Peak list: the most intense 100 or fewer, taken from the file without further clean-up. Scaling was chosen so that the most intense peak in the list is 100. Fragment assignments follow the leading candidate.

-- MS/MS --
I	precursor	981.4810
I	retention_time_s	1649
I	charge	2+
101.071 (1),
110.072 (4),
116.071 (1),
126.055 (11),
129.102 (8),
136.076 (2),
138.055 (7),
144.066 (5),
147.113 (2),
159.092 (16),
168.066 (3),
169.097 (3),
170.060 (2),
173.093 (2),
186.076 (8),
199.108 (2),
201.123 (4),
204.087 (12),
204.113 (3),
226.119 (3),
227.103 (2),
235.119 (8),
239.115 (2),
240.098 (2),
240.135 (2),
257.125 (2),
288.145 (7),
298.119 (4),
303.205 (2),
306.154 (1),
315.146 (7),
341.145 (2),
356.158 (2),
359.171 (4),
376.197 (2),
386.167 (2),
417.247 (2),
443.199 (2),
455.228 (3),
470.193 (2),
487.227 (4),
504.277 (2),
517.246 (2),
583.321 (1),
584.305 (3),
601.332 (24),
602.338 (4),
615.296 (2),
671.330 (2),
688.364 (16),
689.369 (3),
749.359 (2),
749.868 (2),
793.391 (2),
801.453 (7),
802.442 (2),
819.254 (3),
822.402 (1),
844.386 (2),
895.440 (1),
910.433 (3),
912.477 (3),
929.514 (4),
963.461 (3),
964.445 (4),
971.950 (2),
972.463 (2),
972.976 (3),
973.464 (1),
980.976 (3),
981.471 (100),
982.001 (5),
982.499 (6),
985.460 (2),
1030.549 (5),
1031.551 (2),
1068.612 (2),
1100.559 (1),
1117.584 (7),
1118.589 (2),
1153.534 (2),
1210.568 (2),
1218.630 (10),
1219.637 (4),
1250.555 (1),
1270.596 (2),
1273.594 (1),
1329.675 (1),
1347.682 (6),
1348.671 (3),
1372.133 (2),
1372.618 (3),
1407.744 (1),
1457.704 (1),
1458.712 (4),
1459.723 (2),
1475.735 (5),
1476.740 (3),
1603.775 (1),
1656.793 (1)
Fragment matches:
147.113: y1 +K
303.205: y3 +GV
417.247: y4 +N
504.277: y5 +S
601.332: y6 +P
688.364: y7 +S
801.453: y8 +L
929.514: y9 +Q
1030.549: y10 +T
1117.584: y11 +S
1218.630: y12 +T
1347.682: y13 +E
1475.735: y14 +Q
1603.775: y15 +Q
895.440: y16^2+ +W
173.093: b2 +TA
359.171: b3 +W
487.227: b4 +Q
615.296: b5 +Q
1458.712: b13
129.102: y1-H2O
583.321: y6-H2O
584.305: y6-NH3
671.330: y7-NH3
912.477: y9-NH3
1100.559: y11-NH3
1329.675: y13-H2O
1457.704: y14-H2O
793.391: y15-H2O^2+
972.463: precursor-H2O^2+
972.976: precursor-NH3^2+
201.123: internal-LS
257.125: internal-QQ
315.146: internal-WQ
356.158: internal-PSNG
386.167: internal-QQE
455.228: internal-PSNGV
101.071: Q immonium
159.092: W immonium
602.338: y6 iso1
689.369: y7 iso1
1031.551: y10 iso1
1118.589: y11 iso1
1219.637: y12 iso1
1459.723: b13 iso1
1476.740: y14 iso1
Peptide: TAWQQETSTQLSPSNGVK
How sure: confident, 99%
PTMs: none
From protein: Uncharacterized protein LOC113466343 (LOC113466343, A0A3Q0ISX0)
Residues: 161-178

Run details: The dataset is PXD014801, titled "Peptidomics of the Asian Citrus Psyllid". The origin of the sample is Diaphorina citri. Which protease was used? None; the peptides were measured undigested. For these measurements the instrument was Orbitrap Fusion Lumos.